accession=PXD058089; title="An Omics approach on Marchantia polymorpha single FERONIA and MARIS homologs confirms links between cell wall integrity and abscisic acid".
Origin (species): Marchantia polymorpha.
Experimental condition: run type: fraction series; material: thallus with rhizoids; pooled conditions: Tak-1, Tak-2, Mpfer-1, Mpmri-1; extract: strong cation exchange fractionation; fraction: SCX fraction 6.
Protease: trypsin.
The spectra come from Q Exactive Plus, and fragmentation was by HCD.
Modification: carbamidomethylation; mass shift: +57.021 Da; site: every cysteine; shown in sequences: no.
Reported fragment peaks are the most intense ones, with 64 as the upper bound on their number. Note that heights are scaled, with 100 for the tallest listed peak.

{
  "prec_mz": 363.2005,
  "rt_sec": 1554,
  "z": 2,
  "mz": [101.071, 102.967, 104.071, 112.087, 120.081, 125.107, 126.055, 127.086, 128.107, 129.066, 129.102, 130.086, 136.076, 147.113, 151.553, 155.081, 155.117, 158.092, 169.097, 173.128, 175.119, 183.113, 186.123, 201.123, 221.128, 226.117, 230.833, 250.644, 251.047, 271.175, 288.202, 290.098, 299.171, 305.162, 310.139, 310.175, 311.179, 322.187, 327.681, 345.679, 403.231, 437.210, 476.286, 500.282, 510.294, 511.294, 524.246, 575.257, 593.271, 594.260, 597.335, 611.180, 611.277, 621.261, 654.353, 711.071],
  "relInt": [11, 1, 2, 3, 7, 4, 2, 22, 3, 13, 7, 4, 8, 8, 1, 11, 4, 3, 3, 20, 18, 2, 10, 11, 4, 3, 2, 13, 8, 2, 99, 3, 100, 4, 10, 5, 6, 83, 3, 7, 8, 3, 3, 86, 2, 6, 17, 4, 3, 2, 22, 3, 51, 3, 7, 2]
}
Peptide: AGPPDIR (almost certain, 99%)
PTMs: none; Molecular formula: C31H52N10O10; Calculated mass: 724.3868 Da; Precursor mass error: -0.5 ppm; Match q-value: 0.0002; Precursor neutral mass: 724.386 Da
Explained peaks:
175.119 y1
288.202 y2
403.231 y3
500.282 y4
250.644 y4++
597.335 y5
299.171 y5++
654.353 y6
327.681 y6++
129.066 b2
226.117 b3
158.092 y1-NH3
271.175 y2-NH3
305.162 b4-H2O
101.071 a2
127.086 internal GP-CO
155.081 internal GP
310.139 internal PPD
112.087 immonium R-NH3